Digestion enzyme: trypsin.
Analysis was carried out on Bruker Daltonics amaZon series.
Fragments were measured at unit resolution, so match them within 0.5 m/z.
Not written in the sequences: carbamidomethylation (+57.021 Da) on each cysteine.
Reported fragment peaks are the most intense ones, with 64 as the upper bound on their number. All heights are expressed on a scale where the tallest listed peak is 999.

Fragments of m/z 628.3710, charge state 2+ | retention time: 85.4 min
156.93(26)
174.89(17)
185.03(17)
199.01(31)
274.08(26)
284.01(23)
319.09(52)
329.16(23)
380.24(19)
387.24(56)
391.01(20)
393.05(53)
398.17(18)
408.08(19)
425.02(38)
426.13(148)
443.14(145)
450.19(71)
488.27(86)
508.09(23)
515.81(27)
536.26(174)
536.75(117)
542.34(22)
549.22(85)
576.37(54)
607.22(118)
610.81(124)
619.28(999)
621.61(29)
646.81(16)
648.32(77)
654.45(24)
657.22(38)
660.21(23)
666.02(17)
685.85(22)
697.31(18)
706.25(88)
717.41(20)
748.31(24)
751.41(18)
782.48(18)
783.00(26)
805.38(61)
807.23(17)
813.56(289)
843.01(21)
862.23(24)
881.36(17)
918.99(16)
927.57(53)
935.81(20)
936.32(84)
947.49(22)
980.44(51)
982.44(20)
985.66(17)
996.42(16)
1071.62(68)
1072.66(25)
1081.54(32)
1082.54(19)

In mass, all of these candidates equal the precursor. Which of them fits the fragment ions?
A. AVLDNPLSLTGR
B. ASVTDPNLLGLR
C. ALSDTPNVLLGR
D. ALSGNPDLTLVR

D. Compare the matched b and y ions: 5 for A, 5 for B, 7 for C and 13 for D.

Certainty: firm
Interpreted peaks:
- y2, 274.08
- b4, 329.16
- y3, 387.24
- b5-17, 426.13
- b5, 443.14
- y4, 488.27
- y10(2+), 536.26
- precursor-18(2+), 619.28
- y7, 813.56
- y8, 927.57
- b10, 982.44
- y10, 1071.62
- y10 M+1, 1072.66
- b11, 1081.54
- b11 M+1, 1082.54